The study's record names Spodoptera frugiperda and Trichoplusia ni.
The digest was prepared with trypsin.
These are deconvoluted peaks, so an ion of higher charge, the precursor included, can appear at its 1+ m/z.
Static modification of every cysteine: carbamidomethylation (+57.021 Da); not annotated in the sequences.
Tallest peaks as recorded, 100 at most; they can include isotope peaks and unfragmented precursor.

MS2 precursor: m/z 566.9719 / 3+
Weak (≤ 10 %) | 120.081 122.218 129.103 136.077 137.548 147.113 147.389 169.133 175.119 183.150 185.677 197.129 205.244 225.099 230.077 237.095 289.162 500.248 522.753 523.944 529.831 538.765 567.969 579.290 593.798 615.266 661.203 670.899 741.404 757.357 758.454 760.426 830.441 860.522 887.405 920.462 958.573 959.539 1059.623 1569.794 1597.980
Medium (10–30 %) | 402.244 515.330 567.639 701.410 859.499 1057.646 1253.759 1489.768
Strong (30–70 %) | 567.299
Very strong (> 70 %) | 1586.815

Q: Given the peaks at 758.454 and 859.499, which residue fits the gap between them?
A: A difference of 101.045 is observed; it matches threonine (T), residue mass 101.048.

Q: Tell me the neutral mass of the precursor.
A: That works out to 1697.894 Da: (m/z − 1.00728) × 3.

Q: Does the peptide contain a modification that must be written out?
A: Negative.

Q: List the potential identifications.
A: DNESPVVVTGEVRGLK (confidence 0.99)

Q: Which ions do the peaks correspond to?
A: 1057.646 = y(10), 1253.759 = y(12), 859.499 = y(8), 958.573 = y(9), 129.103 = y(1)-H2O, 758.454 = y(7), 230.077 = b(2), 147.113 = y(1), 670.899 = y(13)++

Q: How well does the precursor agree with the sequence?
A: The deviation from the calculated m/z of 566.9722 is -0.6 ppm.

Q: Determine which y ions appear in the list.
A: y1, y7, y8, y9, y10, y12 and y13.